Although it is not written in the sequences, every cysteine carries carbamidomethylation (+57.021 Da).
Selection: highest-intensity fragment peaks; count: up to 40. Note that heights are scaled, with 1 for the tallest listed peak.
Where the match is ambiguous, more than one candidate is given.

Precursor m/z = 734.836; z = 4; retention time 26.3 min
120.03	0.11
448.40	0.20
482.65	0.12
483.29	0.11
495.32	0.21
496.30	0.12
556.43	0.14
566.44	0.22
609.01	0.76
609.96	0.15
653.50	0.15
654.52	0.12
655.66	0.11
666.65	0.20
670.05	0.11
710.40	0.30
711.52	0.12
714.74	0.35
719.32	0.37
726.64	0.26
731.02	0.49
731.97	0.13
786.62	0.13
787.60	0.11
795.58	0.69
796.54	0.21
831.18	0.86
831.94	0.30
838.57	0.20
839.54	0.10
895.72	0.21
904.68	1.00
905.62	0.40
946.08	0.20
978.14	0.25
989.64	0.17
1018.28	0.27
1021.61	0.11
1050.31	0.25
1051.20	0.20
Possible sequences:
1. RPAAVASGQGSM[Oxidation]FAEEDARGQGEEEAGGR (99%)
Monoisotopic mass: 2935.3115 Da | Bonds covered: 13 of 28 | Source protein: Proteophosphoglycan PPG1 (PPG1, A0A125YQC7) | Location: 1196-1224 | Species: Toxoplasma gondii | Observed mass: 2935.315 Da | Stretches of unproven order: R1-V5, A18-R19, G20-R29
Peak identities: 989.64 y10; 609.01 y12++; 666.65 y13++; 795.58 y15++; 831.18 y16++; 904.68 y17++; 978.14 y18++; 1021.61 y19++; 1050.31 y20++; 495.32 b5; 566.44 b6; 653.50 b7; 710.40 b8; 838.57 b9; 448.40 b10++; 731.02 y14++ or b22+++; 786.62 y15-H2O++ or y8-H2O; 895.72 b10 or y17-H2O++; 120.03 immonium F; 711.52 b8 M+1; 839.54 b9 M+1

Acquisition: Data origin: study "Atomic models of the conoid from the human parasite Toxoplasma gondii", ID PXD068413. The sample was prepared from Toxoplasma gondii. Protease: trypsin. Note that the instrument was Orbitrap Eclipse. Fragment masses are of low resolution, good to about 0.5 m/z.